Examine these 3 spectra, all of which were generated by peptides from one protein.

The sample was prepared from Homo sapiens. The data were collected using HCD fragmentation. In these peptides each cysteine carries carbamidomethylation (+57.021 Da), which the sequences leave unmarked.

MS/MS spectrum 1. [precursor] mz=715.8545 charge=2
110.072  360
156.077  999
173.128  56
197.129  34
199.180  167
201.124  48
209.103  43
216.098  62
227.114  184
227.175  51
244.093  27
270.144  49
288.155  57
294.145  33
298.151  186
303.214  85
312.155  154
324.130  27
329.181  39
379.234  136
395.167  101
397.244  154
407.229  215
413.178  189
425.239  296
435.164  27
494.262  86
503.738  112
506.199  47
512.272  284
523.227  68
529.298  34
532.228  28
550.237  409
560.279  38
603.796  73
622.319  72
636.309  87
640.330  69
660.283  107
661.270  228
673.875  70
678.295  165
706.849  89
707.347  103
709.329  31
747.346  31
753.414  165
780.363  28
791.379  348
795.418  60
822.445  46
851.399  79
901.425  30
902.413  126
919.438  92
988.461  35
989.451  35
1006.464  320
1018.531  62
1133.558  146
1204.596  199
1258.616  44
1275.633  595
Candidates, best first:
* [Gln->pyro-Glu]-QISLSQLQHDAAH, probability 99%
Labelled peaks: 156.077: y1+, 1275.633: b12+, 550.237: y5+, 110.072: H immonium, 791.379: y7+, 1006.464: y9+, 425.239: b4+, 512.272: b5+, 661.270: y6-NH3+, 407.229: b4-H2O+, 1204.596: b11+, 413.178: y4+, 298.151: y3+, 227.114: y2+, 678.295: y6+, 753.414: b7+, 312.155: b3+, 397.244: a4+, 1133.558: b10+, 902.413: y8-NH3+, 503.738: y9++, 660.283: y6-H2O+, 707.347: precursor-NH3++, 395.167: y4-H2O+, 919.438: y8+, 706.849: precursor-H2O++, 494.262: b5-H2O+, 603.796: y11++, 622.319: b6-H2O+, 640.330: b6+, 1018.531: b9+, 216.098: int SQ, 288.155: int SLS, 173.128: int IS-CO, 270.144: int SLS-H2O, 201.124: int IS, 1258.616: b12-NH3+, 209.103: y2-H2O+, 329.181: int LSQ, 560.279: y10++, 988.461: y9-H2O+, 989.451: y9-NH3+, 197.129: a2+, 294.145: b3-H2O+, 901.425: y8-H2O+, 532.228: y5-H2O+, 324.130: int HDA

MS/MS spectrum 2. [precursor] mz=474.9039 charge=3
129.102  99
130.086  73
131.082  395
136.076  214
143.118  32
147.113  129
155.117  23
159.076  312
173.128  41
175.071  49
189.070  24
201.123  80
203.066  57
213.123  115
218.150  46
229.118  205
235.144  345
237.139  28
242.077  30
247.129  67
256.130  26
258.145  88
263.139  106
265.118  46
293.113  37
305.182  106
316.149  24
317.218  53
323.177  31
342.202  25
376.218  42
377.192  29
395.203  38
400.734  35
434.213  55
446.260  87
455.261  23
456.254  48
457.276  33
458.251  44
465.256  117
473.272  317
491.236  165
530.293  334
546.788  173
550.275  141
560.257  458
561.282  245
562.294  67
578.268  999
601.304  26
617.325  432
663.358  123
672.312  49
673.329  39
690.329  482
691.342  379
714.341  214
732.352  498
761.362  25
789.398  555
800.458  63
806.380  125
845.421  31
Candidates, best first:
* RGYGGSIDSGPASAK, probability 99%
Labelled peaks: 578.268: b6+, 732.352: y8+, 560.257: b6-H2O+, 617.325: y7+, 131.082: int AS-CO, 530.293: y6+, 473.272: y5+, 159.076: int AS, 136.076: Y immonium, 714.341: y8-H2O+, 229.118: int ID, 491.236: b5+, 550.275: a6+, 147.113: y1+, 806.380: b8+, 305.182: y3+, 129.102: y1-H2O+, 258.145: int GSI, 201.123: y2-NH3+, 130.086: y1-NH3+, 203.066: int DS, 434.213: b4+, 175.071: int DS-CO, 218.150: y2+, 376.218: y4+, 377.192: b3+, 237.139: y5++, 256.130: int PAS, 316.149: int SID, 455.261: y5-H2O+

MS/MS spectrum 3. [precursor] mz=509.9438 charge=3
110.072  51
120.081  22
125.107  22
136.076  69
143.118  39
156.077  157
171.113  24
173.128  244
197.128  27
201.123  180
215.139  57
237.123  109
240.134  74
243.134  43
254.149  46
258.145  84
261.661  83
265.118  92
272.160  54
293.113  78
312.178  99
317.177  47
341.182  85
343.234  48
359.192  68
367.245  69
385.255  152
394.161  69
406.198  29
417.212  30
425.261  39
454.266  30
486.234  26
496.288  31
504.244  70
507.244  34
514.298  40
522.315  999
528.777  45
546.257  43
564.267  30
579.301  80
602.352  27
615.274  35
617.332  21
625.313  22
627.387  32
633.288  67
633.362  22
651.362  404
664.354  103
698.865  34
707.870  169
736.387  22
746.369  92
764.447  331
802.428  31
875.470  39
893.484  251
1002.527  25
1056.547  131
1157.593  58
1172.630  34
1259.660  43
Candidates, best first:
* ISGLTYEIEPIRH, probability 99%
Labelled peaks: 522.315: y4+, 651.362: y5+, 764.447: y6+, 893.484: y7+, 173.128: a2+, 201.123: b2+, 707.870: y12++, 156.077: y1+, 1056.547: y8+, 237.123: int TY-CO, 664.354: y11++, 312.178: y2+, 746.369: b7-H2O+, 265.118: int TY, 258.145: b3+, 261.661: y4++, 579.301: y9++, 293.113: int YE, 240.134: b3-H2O+, 136.076: Y immonium, 394.161: int TYE, 367.245: int PIR, 359.192: int SGLT, 1157.593: y9+, 215.139: int LT, 272.160: int GLT, 110.072: H immonium, 317.177: y5-H2O++, 254.149: int GLT-H2O, 528.777: y8++, 243.134: int EI, 425.261: y3+, 875.470: y7-H2O+, 143.118: int GL-CO, 698.865: y12-H2O++, 507.244: int LTYE, 496.288: int EPIR, 454.266: b5-H2O+, 406.198: int YEI, 197.128: int LT-H2O, 171.113: int GL, 617.332: b6-H2O+

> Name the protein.
Disintegrin and metalloproteinase domain-containing protein 21 (ADAM21, Q9UKJ8).

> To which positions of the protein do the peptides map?
ISGLTYEIEPIRH (138-150), QISLSQLQHDAAH (284-296), RGYGGSIDSGPASAK (665-679).

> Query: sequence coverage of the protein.
Sequence coverage is 6% (41 of 722 residues).